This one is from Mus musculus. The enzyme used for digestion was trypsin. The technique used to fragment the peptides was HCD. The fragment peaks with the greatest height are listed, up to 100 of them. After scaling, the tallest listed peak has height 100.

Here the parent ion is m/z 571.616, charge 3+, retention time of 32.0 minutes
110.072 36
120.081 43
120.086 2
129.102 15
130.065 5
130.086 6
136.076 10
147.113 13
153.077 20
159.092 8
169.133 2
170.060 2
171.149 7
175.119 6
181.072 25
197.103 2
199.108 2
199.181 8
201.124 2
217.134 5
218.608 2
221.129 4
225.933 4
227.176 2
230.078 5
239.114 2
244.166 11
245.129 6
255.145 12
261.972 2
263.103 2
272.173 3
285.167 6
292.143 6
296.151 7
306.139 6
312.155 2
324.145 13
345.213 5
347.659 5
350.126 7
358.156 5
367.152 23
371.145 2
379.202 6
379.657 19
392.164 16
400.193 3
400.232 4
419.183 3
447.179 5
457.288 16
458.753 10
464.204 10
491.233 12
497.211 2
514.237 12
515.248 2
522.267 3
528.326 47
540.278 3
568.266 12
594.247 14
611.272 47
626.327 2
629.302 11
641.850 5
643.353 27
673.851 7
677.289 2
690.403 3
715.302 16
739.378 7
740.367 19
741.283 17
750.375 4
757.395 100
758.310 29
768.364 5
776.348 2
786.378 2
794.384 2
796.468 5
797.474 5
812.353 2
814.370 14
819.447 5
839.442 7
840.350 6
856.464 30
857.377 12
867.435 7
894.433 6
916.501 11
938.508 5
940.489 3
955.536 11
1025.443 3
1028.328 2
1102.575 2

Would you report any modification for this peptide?
Yes. Modification list: carbamylation on the N-terminus and oxidation on M5.

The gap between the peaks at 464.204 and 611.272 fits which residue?
The gap amounts to 147.068; the matching residue is phenylalanine (F) at residue mass 147.068.

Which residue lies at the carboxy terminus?
Lysine (K).

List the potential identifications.
- [+43.0058]-HWPFM[+15.9949]VVNDAGRPK [0.90]

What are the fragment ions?
Imm-H at 110.072; Imm-F at 120.081; y(1)-H2O at 129.102; y(1)-NH3 at 130.086; y(1) at 147.113; a(1) at 153.077; Imm-W at 159.092; b(1) at 181.072; internal-PF-CO at 217.134; internal-ND at 230.078; y(2) at 244.166; internal-PF at 245.129; internal-AGR at 285.167; b(4)^2 at 306.139; b(2) at 367.152; y(7)^2 at 379.202; b(5)^2 at 379.657; internal-PFM[+15.9949] at 392.164; internal-DAGR at 400.193; y(4) at 457.288; b(3) at 464.204; internal-PFM[+15.9949]V at 491.233; y(5) at 528.326; b(4) at 611.272; y(6)-NH3 at 626.327; y(12)-CH4SO^2 at 641.850; y(6) at 643.353; y(12)^2 at 673.851; y(7)-H2O at 739.378; y(7)-NH3 at 740.367; y(7) at 757.395; b(5) at 758.310; y(8)-NH3 at 839.442; y(8) at 856.464; b(6) at 857.377; y(9)-NH3 at 938.508; y(9) at 955.536; y(10) at 1102.575

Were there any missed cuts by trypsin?
No.